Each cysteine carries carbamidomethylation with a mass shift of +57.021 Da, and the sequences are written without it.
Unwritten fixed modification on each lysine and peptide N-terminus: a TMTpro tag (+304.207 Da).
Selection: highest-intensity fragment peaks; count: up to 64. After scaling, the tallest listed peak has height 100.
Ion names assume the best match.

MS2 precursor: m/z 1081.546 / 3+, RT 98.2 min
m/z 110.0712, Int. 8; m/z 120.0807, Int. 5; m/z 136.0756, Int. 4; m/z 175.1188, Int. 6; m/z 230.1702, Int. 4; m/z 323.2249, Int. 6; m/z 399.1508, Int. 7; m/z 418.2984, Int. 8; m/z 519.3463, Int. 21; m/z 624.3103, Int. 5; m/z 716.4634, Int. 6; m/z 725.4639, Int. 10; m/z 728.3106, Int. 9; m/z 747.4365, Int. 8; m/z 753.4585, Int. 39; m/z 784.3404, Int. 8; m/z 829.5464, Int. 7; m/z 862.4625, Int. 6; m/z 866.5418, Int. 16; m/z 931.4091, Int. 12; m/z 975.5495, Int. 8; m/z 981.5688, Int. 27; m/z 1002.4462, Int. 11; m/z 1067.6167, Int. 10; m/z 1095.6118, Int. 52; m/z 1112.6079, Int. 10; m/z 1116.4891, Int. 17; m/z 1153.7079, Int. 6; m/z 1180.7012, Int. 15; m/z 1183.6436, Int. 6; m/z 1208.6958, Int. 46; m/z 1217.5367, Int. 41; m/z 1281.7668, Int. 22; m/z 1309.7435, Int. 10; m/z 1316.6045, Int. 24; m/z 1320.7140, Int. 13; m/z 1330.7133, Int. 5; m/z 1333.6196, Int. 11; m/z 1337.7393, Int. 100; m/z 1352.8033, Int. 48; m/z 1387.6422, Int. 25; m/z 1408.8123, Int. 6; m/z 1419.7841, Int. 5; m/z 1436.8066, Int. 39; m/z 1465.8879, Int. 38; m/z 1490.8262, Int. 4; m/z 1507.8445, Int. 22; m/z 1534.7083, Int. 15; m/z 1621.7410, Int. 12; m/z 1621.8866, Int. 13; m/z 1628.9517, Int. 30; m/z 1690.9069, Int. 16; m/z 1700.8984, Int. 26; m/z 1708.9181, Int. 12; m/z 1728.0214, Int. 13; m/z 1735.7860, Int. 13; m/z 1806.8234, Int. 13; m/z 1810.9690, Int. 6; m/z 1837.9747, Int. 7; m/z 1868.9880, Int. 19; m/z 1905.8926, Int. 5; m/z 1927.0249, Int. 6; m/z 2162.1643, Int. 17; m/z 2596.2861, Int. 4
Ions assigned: 110.07 Imm-H; 120.08 Imm-F; 175.12 y1; 418.30 b1; 519.35 b2; 624.31 y5; 725.46 a4; 753.46 b4; 784.34 y6; 866.54 b5; 931.41 y7; 981.57 b6; 1002.45 y8; 1067.62 a7; 1095.61 b7; 1116.49 y9; 1180.70 a8; 1208.70 b8; 1217.54 y10; 1309.74 a9; 1316.60 y11; 1320.71 b9-NH3; 1337.74 b9; 1387.64 y12; 1408.81 a10; 1419.78 b10-NH3; 1436.81 b10; 1490.83 b11-NH3; 1507.84 b11; 1534.71 y13; 1621.74 y14; 1621.89 b12; 1690.91 b13-H2O; 1708.92 b13; 1735.79 y15; 1806.82 y16; 1837.97 b14-H2O; 1905.89 y17; 1927.02 b15
ID: LTPHIDNLEVANSFAVTNAFCSQFSR - almost certain
Chemical formula: C137[13C]7H221N37[15N]2O44S
Theoretical neutral mass: 3241.6151 Da
Intensity explained: 69%
Bond coverage: 21 of 25
Protein match: Glutamate receptor 2 (Gria2, P19491)
Position in protein: 58-83
Precursor neutral mass: 3241.616 Da

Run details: The sample analysed here came from Rattus norvegicus. Recorded for this sample: material: hippocampus; time: young adult (8 weeks old at start); tmt mix: ethanol gavage and water gavage rats; fraction: 9. Peptides were produced with trypsin as the protease. The peptides were measured on Q Exactive HF.